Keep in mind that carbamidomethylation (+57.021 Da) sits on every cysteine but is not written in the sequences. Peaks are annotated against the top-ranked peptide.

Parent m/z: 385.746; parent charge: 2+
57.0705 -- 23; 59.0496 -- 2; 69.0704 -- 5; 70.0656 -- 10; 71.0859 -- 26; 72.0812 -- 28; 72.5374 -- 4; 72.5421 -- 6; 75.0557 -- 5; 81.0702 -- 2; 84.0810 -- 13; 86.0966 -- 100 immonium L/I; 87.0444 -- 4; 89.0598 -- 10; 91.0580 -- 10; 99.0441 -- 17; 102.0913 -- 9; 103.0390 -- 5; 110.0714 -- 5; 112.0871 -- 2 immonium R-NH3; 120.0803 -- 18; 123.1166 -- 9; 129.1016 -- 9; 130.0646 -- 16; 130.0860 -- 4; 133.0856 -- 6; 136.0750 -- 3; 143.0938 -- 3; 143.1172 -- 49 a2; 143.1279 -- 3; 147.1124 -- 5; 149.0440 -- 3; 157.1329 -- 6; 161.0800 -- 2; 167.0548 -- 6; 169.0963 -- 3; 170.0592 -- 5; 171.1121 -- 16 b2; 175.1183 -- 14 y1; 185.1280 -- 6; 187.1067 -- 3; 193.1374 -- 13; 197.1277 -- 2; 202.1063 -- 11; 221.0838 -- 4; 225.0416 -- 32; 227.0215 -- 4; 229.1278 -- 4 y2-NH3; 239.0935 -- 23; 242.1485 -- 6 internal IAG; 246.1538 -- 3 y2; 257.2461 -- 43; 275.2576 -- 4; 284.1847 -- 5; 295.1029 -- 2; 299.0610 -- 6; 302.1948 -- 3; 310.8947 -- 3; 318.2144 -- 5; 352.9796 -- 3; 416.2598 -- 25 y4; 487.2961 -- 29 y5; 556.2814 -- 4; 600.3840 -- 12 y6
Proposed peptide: GIIAGLAR [0.99]
PTMs: none
Chemical formula: C34H63N11O9
Theoretical neutral mass: 769.4810 Da
Matched intensity: 36%
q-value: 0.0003
Neutral mass: 769.477 Da
Order taken from the database: G1-I2, G5-L6

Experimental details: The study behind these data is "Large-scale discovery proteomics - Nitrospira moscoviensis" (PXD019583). This one is from Nitrospira moscoviensis. Sample conditions: run type: fraction series; strain: M-1; genome: NZ_CP011801.1; material: cells; medium: NOB mineral salts medium with nitrite; setting: membrane bioreactor, steady state; extract: soluble protein fraction, high pH reversed-phase fractionated; fraction: high pH fraction 4. Digestion: trypsin. Data acquired on Q Exactive.